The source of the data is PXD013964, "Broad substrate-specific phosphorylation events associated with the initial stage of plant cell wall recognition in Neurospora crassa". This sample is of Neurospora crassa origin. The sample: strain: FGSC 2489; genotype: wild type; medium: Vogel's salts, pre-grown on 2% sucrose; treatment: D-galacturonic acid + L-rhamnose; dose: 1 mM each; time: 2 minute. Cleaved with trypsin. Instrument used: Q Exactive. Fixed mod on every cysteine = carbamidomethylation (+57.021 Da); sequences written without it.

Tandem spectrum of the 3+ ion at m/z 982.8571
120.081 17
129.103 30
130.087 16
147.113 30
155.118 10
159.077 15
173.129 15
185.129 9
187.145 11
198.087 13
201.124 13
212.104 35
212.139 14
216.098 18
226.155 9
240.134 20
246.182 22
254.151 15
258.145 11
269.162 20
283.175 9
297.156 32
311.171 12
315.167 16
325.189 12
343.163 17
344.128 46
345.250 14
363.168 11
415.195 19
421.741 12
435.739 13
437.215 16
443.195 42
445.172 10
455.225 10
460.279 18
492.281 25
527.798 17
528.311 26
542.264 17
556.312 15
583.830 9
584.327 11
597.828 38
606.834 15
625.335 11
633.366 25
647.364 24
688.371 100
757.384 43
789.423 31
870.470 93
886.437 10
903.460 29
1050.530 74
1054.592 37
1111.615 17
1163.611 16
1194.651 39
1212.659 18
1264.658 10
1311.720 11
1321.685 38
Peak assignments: y_1 +K 147.11, y_2 +V 246.18, y_3 +V 345.25, y_3 2+ 173.13, y_4 +D 460.28, y_6 +PM 688.37, y_7 +T 789.42, y_8 +N 903.46, y_9 +F 1050.53, y_10 +I 1163.61, y_11 +T 1264.66, y_12 +G 1321.69, b_5 528.31, b_7 +ND 757.38, b_8 +I 870.47, b_8 2+ 435.74, b_9 2+ +I 492.28, b_10 +A 1054.59, b_10 2+ 527.80, b_11 +G 1111.62, b_11 2+ 556.31, b_12 +T 1212.66, b_12 2+ 606.83, b_13 +V 1311.72, y_1-H2O 129.10, y_1-NH3 130.09, y_8-NH3 886.44, b_3-NH3 297.16, b_6-NH3 625.34, b_12-H2O 1194.65, b_12-H2O 2+ 597.83, b_13-H2O 2+ 647.36, internal GT 159.08, internal IA 185.13, internal NT-H2O 198.09, internal TV 201.12, internal NT 216.10, internal GTV-H2O 240.13, internal GTV 258.15, internal GTVG 315.17, internal IND 343.16, internal PMD 344.13, internal FNT 363.17, internal PMDV 443.20, internal PMDVV 542.26, F immonium 120.08
Peptide: KGQTINDIIAGTVGGTVGTIFNTPMDVVK (confident)
PTMs: none
Molecular formula: C129H216N34O42S
Error: -1.3 ppm
Cleavages seen: 19 of 28
Species: Neurospora crassa
Observed mass: 2945.549 Da